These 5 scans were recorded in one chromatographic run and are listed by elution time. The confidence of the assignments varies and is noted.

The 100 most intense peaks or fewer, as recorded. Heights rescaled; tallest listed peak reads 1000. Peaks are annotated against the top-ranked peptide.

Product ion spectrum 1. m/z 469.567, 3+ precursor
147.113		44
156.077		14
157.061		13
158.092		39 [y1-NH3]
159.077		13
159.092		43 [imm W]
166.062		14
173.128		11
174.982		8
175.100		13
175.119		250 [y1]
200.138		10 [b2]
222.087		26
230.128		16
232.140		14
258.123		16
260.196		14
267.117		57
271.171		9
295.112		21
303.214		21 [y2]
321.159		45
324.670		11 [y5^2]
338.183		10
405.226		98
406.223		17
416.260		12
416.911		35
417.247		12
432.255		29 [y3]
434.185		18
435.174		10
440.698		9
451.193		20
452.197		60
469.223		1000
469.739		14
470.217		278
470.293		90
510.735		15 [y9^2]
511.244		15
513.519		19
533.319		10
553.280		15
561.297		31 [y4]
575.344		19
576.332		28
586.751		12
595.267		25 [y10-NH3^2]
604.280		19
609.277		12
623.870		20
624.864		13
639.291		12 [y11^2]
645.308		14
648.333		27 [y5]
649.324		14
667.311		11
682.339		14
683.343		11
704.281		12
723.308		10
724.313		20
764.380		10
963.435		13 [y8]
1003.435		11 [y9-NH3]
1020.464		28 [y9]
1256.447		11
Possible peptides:
#1 KAWGSNNSEEKR picked at isotope +1 | 99%
Mods: none

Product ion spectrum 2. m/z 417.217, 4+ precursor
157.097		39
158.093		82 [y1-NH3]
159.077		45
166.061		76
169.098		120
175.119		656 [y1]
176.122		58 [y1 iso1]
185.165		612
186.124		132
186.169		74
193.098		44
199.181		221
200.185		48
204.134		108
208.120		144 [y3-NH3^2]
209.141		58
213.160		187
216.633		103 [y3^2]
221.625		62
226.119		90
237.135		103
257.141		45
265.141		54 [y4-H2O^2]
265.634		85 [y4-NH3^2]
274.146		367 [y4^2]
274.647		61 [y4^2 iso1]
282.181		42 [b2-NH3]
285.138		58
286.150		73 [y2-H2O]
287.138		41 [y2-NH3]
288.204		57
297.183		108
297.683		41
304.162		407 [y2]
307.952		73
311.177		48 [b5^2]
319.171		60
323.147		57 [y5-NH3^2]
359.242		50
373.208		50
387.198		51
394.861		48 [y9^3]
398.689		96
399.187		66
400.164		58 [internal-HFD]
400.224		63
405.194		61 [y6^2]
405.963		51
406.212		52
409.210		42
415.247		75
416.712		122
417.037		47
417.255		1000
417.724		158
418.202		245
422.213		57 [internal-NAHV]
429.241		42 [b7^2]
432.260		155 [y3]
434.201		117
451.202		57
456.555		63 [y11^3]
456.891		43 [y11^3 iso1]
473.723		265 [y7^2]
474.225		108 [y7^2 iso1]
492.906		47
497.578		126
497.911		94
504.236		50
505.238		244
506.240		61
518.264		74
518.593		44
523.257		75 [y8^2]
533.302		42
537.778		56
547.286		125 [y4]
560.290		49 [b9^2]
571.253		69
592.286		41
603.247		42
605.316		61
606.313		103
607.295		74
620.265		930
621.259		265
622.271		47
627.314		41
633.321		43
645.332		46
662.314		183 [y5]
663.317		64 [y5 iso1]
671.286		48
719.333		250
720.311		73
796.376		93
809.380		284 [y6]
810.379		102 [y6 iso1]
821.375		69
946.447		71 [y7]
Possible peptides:
#1 (cam)-LKNAHVHFDDKER | 40%
#2 LK(cam)NAHVHFDDKER | 30%
Positional isomers that this scan does not fully resolve.

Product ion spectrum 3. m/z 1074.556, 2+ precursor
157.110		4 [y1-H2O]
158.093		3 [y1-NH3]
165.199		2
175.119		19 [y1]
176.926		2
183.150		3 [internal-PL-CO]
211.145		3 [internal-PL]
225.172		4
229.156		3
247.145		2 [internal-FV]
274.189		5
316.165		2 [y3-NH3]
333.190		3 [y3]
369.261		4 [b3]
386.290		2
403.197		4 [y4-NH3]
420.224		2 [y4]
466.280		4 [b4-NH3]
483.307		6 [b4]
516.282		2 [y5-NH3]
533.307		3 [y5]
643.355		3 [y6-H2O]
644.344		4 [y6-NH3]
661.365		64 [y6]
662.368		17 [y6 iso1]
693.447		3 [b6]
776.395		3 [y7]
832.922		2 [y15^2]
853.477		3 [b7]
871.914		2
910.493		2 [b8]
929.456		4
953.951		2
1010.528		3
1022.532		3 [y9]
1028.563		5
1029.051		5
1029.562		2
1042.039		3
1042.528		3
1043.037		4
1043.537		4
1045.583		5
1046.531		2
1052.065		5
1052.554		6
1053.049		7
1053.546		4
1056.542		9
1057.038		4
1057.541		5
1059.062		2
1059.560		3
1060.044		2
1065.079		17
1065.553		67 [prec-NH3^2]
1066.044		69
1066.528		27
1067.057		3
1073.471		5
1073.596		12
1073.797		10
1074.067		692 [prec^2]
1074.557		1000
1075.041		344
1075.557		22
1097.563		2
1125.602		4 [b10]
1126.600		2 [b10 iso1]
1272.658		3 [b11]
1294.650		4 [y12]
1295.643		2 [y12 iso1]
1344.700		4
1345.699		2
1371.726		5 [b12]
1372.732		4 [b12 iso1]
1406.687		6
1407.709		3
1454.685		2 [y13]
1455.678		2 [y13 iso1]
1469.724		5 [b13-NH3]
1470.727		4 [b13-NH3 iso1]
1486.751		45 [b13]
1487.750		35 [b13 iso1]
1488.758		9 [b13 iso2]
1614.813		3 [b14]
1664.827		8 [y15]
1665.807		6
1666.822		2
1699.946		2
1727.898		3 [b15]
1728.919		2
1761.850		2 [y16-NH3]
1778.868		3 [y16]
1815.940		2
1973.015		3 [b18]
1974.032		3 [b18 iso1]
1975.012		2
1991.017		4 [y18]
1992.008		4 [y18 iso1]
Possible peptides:
#1 RIVNPLC(cam)GSQFVDQLSGTR picked at isotope +1 | 99%
Mods: carbamidomethylation on C7
Source protein: Uncharacterized protein (A0A8R1WMI8)

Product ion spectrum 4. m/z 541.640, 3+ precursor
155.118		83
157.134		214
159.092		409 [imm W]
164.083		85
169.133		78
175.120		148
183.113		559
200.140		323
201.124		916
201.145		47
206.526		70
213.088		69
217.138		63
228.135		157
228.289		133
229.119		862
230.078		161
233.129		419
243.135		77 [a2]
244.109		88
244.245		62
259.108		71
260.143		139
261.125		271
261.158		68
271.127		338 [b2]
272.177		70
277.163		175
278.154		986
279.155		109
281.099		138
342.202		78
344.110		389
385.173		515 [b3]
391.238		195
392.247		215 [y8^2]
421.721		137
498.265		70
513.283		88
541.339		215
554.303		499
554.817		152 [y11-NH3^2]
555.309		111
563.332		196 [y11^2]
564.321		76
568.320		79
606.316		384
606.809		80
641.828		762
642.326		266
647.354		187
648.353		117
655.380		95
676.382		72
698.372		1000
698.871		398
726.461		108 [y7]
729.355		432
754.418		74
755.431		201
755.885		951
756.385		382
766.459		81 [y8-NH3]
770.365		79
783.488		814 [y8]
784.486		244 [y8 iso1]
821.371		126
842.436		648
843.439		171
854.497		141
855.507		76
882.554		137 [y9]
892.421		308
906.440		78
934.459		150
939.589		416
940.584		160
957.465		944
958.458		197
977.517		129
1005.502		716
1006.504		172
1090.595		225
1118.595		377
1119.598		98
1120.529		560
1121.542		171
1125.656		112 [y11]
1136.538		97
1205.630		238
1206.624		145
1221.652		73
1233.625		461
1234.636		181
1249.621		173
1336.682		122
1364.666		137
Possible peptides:
#1 (ac)-LDNIWGVGGGIRPVK | 70%

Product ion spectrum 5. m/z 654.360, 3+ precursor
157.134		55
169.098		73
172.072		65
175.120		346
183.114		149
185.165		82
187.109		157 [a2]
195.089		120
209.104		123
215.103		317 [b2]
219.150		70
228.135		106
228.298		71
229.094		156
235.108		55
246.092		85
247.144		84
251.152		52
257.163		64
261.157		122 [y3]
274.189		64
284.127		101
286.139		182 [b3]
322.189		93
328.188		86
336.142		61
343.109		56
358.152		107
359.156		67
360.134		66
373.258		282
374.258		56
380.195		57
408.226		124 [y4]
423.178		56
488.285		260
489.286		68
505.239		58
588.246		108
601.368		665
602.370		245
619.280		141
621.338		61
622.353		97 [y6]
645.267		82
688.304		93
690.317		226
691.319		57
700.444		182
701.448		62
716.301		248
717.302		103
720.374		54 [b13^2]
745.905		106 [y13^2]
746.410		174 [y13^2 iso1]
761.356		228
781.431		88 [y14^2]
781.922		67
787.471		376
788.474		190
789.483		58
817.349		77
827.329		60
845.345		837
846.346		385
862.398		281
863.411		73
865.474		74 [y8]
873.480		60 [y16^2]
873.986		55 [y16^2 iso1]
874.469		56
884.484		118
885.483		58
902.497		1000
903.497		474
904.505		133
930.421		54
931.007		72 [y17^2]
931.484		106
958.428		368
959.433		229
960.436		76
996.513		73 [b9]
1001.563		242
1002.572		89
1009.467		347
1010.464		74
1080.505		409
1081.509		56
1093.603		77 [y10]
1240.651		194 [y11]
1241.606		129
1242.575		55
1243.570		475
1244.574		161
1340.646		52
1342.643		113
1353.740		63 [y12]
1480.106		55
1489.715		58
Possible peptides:
#1 VDAIAHLFEVDKTLFGGK picked at isotope +1 | 90%
Mods: none
Source protein: alpha-glucosidase (BmMal2, D8KY55)

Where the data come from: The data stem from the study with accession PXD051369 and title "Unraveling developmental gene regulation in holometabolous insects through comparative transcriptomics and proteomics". Organism of origin: Bombyx mori. Recorded for this sample: material: whole animal; time: pupa, day 3 post-pupation; stage: pupa. The sample was digested using trypsin. The peptide ions were fragmented by HCD; the mass spectrometer was Orbitrap Exploris 480.